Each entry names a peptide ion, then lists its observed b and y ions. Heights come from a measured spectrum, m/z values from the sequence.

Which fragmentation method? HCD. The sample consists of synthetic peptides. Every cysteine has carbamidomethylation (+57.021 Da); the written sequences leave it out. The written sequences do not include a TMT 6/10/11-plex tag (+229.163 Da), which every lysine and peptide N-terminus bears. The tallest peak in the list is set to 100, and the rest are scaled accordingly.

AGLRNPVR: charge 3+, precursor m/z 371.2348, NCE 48
175.1190:100 y1
186.1237:4 y3^2+
274.1874:17 y2
301.2073:37 b1
314.2106:34 b4^2+
358.2288:69 b2
371.2321:40 b5^2+
406.2485:2 y7^2+
471.3128:19 b3
485.2831:12 y4
627.4139:2 b4

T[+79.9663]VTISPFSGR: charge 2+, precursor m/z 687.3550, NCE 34
175.1190:67 y1
232.1404:15 y2
319.1725:17 y3
411.1842:93 b1
466.2408:6 y4
510.2526:10 b2
563.2936:76 y5
611.3003:6 b3
650.3256:98 y6
724.3844:10 b4
763.4097:49 y7
811.4164:11 b5
864.4574:95 y8
963.5258:100 y9
1055.5376:6 b7

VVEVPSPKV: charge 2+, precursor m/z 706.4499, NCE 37
329.2386:58 b1
428.3070:29 b2
475.3441:2 y2
557.3496:100 b3
572.3969:64 y3
647.9104:8 b8^2+
656.4180:57 b4
659.4290:13 y4
753.4708:3 b5
756.4817:95 y5
840.5028:7 b6
855.5501:15 y6
984.5927:8 y7
1083.6611:13 y8

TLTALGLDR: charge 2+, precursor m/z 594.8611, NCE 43
175.1190:100 y1
290.1459:5 y2
331.2179:30 b1
403.2299:2 y3
444.3019:16 b2
460.2514:9 y4
545.3496:28 b3
573.3355:8 y5
616.3867:40 b4
644.3726:7 y6
729.4708:11 b5
745.4203:9 y7
786.4922:20 b6
858.5043:9 y8
899.5764:1 b7
1014.6033:6 b8

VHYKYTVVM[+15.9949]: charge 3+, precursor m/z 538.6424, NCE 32
166.0532:44 y1
233.6524:3 b2^2+
265.1216:27 y2
315.1841:2 b3^2+
329.2386:7 b1
364.1901:2 y3
466.2975:12 b2
493.8130:22 b4^2+
575.3447:21 b5^2+
625.8685:90 b6^2+
629.3608:2 b3
675.4027:100 b7^2+
724.9370:36 b8^2+

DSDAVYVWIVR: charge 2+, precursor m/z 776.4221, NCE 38
175.1190:100 y1
274.1874:13 y2
345.1971:44 b1
387.2714:9 y3
432.2292:21 b2
547.2561:74 b3
573.3508:13 y4
618.2932:34 b4
672.4191:6 y5
717.3616:74 b5
835.4825:15 y6
880.4250:66 b6
934.5509:5 y7
979.4934:72 b7
1005.5880:59 y8
1165.5728:13 b8
1207.6470:27 y10
1377.7252:8 b10

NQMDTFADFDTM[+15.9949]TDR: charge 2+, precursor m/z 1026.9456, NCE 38
175.1190:100 y1
290.1459:24 y2
344.2131:60 b1
391.1936:13 y3
472.2717:56 b2
603.3122:22 b3
639.2767:12 y5
718.3391:91 b4
819.3868:33 b5
901.3720:3 y7
966.4553:22 b6
1037.4923:13 b7
1152.5193:39 b8
1299.5876:2 b9
1414.6146:12 b10

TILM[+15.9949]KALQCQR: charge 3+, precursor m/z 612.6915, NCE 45
175.1190:66 y1
303.1775:17 y2
331.2179:100 b1
444.3019:72 b2
463.2082:15 y3
531.3433:8 b5^2+
557.3860:41 b3
566.8265:14 y7^2+
591.2668:14 y4
704.3508:20 y5
775.3879:35 y6
1132.6459:6 y7

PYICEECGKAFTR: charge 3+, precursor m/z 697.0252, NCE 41
175.1190:89 y1
276.1666:17 y2
327.2230:5 b1
423.2350:14 y3
426.2687:2 y5^2+
454.7794:8 y6^2+
490.2863:100 b2
494.2722:19 y4
534.7947:24 y7^2+
599.3160:14 y8^2+
603.3704:61 b3
663.8373:5 y9^2+
743.8527:12 y10^2+
763.4010:23 b4
798.4017:17 b9^2+
800.3947:13 y11^2+
833.9203:8 b10^2+
881.9263:8 y12^2+
892.4436:19 b5
908.5515:8 y6
957.9783:10 b12^2+
1021.4862:13 b6
1068.5822:13 y7
1181.5168:4 b7
1197.6248:10 y8
1238.5383:6 b8
1326.6674:7 y9
1486.6980:16 y10
1599.7821:6 y11

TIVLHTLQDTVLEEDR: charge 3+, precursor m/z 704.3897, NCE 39
175.1190:56 y1
290.1459:26 y2
331.2179:13 b1
397.2603:63 b5^2+
419.1885:15 y3
444.3019:36 b2
447.7841:58 b6^2+
504.3262:6 b7^2+
543.3704:83 b3
548.2311:9 y4
568.3555:5 b8^2+
625.8690:8 b9^2+
656.4544:100 b4
661.3151:16 y5
676.3928:2 b10^2+
760.3835:8 y6
793.5134:5 b5
861.4312:21 y7
894.5610:1 b6
976.4582:16 y8
1104.5167:15 y9
1217.6008:9 y10
1318.6486:6 y11

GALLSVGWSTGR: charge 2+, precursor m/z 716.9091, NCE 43
175.1190:53 y1
232.1404:18 y2
287.1917:53 b1
333.1881:16 y3
358.2288:100 b2
420.2201:15 y4
471.3128:98 b3
584.3969:70 b4
606.2994:9 y5
663.3209:24 y6
671.4290:94 b5
762.3893:16 y7
770.4974:22 b6
827.5188:59 b7
849.4213:31 y8
962.5054:21 y9
1013.5981:3 b8
1075.5895:14 y10
1100.6301:4 b9
1146.6266:7 y11

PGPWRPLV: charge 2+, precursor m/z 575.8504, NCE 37
118.0863:5 y1
231.1703:33 y2
328.2231:32 y3
384.2444:68 b2
412.2425:100 b5^2+
412.7425:58 y7^2+
484.3242:8 y4
667.3765:30 b4
767.4563:18 y6
823.4776:9 b5
824.4777:31 y7

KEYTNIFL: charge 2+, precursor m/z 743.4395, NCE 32
279.1703:8 y2
490.7945:9 b4^2+
547.8160:100 b5^2+
587.4281:2 b1
604.3580:58 b6^2+
677.8922:25 b7^2+
716.4707:2 b2
879.5340:1 b3
980.5817:1 b4
1094.6246:8 b5
1207.7087:2 b6

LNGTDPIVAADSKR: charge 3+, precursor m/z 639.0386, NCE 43
175.1190:34 y1
266.6920:2 y2^2+
310.2081:42 y3^2+
343.2543:25 b1
367.7216:3 y4^2+
403.2401:2 y5^2+
438.7587:4 y6^2+
457.2972:16 b2
488.2929:6 y7^2+
514.3187:10 b3
532.3768:2 y2
544.8349:3 y8^2+
593.3613:41 y9^2+
615.3663:11 b4
619.4089:23 y3
650.8748:2 y10^2+
730.3933:100 b5
734.4358:4 y4
805.4730:8 y5
827.4460:9 b6
870.9985:2 b13^2+
876.5101:16 y6
940.5301:8 b7
975.5784:13 y7
1039.5985:2 b8
1088.6625:1 y8
1185.7153:10 y9